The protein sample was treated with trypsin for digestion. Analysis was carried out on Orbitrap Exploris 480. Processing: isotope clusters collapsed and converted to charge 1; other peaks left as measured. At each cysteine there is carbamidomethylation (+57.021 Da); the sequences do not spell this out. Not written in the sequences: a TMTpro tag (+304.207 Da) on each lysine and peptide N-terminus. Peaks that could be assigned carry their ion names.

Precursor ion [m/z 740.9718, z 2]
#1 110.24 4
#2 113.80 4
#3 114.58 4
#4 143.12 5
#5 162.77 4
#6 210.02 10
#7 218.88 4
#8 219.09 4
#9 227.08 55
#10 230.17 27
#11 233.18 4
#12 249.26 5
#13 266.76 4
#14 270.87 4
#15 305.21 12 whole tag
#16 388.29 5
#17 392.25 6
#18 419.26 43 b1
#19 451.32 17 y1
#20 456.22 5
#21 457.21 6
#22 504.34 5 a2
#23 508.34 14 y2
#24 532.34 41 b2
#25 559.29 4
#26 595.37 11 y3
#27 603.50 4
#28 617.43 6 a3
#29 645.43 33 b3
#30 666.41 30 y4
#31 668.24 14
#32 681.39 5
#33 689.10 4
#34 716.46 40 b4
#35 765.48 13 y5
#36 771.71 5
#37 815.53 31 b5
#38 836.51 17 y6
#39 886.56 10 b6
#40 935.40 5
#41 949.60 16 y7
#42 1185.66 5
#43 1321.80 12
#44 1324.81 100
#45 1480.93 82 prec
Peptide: NIIAVASGK - 99%
Modified residues: only the fixed ones
Error: +1.4 ppm
Explained intensity: 57%
Cleavages seen: 8 of 8
Order taken from the database: none